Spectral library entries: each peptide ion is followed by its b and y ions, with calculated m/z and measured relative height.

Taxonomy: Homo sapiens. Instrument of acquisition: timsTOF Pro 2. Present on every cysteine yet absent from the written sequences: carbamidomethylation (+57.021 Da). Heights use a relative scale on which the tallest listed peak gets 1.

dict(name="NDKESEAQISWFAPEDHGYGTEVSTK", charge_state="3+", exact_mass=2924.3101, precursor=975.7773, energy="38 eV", data=[(487.215,0.56,"b4+"),(574.247,0.65,"b5+"),(597.275,0.71,"y11++"),(703.289,0.40,"b6+"),(721.373,0.35,"y7+"),(745.842,0.56,"y14++"),(753.847,0.24,"b13++"),(819.376,0.53,"y15++"),(902.385,0.74,"b8+"),(941.457,0.33,"y9+"),(955.931,0.37,"y17++"),(1012.473,0.50,"y18++"),(1015.469,0.27,"b9+"),(1021.448,0.05,"b18++"),(1076.503,0.86,"y19++"),(1078.516,0.30,"y10+"),(1112.021,1.00,"y20++"),(1220.059,0.42,"y22++")])

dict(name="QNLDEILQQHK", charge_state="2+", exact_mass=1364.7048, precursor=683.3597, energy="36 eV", data=[(412.230,0.89,"y3+"),(540.289,0.48,"y4+"),(600.262,1.00,"b5+"),(653.373,0.64,"y5+"),(713.346,0.71,"b6+"),(766.457,0.87,"y6+"),(826.430,0.48,"b7+"),(895.500,0.80,"y7+"),(1010.527,0.73,"y8+"),(1123.611,0.52,"y9+"),(1237.654,0.53,"y10+")])

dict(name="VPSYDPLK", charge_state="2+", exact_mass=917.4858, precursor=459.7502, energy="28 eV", data=[(357.250,0.37,"y3+"),(472.277,0.47,"y4+"),(562.251,0.32,"b5+"),(635.340,0.66,"y5+"),(722.372,1.00,"y6+"),(819.425,0.31,"y7+")])

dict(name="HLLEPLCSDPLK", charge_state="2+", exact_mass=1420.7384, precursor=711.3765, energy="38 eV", data=[(251.150,0.57,"b2+"),(357.250,0.97,"y3+"),(364.234,0.61,"b3+"),(472.277,0.41,"y4+"),(493.277,0.68,"b4+"),(559.309,0.70,"y5+"),(590.330,0.46,"b5+"),(703.414,0.65,"b6+"),(719.339,0.63,"y6+"),(863.444,0.47,"b7+"),(929.476,0.72,"y8+"),(950.476,0.07,"b8+"),(1058.519,0.42,"y9+"),(1065.503,0.84,"b9+"),(1171.603,1.00,"y10+"),(1284.687,0.13,"y11+")])

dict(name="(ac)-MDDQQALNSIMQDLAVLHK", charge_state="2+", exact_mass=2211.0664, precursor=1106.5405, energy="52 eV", data=[(284.172,0.63,"y2+"),(397.256,0.46,"y3+"),(496.324,0.80,"y4+"),(532.171,0.91,"b4+"),(567.361,0.35,"y5+"),(660.229,1.00,"b5+"),(680.445,0.77,"y6+"),(731.266,0.63,"b6+"),(795.472,0.91,"y7+"),(844.351,0.47,"b7+"),(923.531,0.48,"y8+"),(1045.426,0.99,"b9+"),(1054.571,0.91,"y9+"),(1167.655,0.78,"y10+"),(1254.688,0.50,"y11+"),(1481.814,0.50,"y13+")])

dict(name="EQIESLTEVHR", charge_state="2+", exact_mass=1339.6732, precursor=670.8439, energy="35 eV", data=[(312.178,0.36,"y2+"),(371.193,0.27,"b3+"),(411.246,0.24,"y3+"),(500.235,0.42,"b4+"),(540.289,0.35,"y4+"),(641.337,0.46,"y5+"),(754.421,0.30,"y6+"),(801.399,0.31,"b7+"),(841.453,0.78,"y7+"),(970.495,1.00,"y8+"),(1029.510,0.23,"b9+"),(1083.579,0.18,"y9+"),(1211.638,0.21,"y10+")])

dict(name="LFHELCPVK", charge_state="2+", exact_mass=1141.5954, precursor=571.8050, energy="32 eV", data=[(261.160,0.51,"b2+"),(343.234,0.74,"y3+"),(398.219,1.00,"b3+"),(527.261,0.98,"b4+"),(616.349,0.42,"y5+"),(640.345,0.73,"b5+"),(745.391,0.46,"y6+"),(800.376,0.67,"b6+"),(882.450,0.98,"y7+"),(897.429,0.47,"b7+"),(996.497,0.31,"b8+")])

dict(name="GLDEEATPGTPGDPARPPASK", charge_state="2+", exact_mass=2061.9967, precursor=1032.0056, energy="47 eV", data=[(499.287,0.69,"y5+"),(544.225,1.00,"b5+"),(655.389,0.54,"y6+"),(716.310,0.79,"b7+"),(823.478,0.62,"y8+"),(1092.580,0.49,"y11+"),(1347.702,0.67,"y14+")])

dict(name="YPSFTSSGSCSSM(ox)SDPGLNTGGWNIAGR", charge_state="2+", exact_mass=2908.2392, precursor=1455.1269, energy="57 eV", data=[(175.119,0.08,"y1+"),(716.384,0.95,"y6+"),(827.357,0.86,"b8+"),(1395.519,0.74,"b13+"),(1427.703,1.00,"y14+"),(1514.735,0.76,"y15+")])

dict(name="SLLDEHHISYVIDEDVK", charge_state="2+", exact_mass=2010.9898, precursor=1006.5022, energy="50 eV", data=[(361.208,0.66,"y3+"),(429.234,0.44,"b4+"),(490.251,1.00,"y4+"),(605.278,0.82,"y5+"),(695.336,0.63,"b6+"),(832.395,0.69,"b7+"),(945.479,0.44,"b8+"),(1067.526,0.30,"y9+"),(1180.610,0.24,"y10+"),(1317.668,0.44,"y11+")])